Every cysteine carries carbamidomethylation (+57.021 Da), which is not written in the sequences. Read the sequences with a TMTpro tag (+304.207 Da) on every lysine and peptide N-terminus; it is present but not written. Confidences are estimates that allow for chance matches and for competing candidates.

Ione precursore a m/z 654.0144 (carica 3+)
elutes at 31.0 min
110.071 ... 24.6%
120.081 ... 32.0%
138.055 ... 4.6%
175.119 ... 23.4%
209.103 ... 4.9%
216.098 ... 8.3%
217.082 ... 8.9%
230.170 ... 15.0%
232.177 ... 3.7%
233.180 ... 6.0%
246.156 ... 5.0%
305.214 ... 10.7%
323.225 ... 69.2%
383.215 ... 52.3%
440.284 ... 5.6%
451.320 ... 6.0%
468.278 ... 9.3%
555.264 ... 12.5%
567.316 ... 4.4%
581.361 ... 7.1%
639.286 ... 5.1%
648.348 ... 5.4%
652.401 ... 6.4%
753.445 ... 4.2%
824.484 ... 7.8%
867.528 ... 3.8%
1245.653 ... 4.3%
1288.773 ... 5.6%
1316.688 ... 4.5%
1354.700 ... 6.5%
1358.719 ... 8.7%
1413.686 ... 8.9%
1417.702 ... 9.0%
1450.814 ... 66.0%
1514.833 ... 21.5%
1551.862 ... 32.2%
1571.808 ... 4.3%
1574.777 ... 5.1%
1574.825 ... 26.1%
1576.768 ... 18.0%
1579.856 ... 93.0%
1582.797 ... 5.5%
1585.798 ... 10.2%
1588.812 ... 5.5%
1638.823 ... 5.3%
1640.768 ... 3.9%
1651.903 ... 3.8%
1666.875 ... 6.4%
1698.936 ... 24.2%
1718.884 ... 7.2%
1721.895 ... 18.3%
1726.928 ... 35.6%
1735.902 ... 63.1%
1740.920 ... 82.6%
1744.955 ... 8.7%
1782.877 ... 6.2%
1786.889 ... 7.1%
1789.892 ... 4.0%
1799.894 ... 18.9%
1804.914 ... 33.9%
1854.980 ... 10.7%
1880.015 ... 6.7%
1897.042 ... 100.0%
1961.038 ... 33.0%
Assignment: KRPEESDEFQS [0.75]
Neutral mass: 1959.021 Da
Assigned peaks: 1579.856 -> b8; 1450.814 -> b7; 1726.928 -> b9; 1551.862 -> a8; 120.081 -> imm. F; 1698.936 -> a9; 305.214 -> intact tag; 1854.980 -> b10; 217.082 -> y2-NH3; 216.098 -> y2-H2O; 648.348 -> precursor-NH3 3+

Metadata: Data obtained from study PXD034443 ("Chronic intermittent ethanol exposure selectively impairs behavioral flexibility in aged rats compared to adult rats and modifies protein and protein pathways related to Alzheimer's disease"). Derived from Rattus norvegicus. Experimental condition: material: hippocampus; time: young adult (8 weeks old at start); tmt mix: ethanol gavage and water gavage rats; fraction: 20. Digested with trypsin. What were the spectra measured on? Q Exactive HF.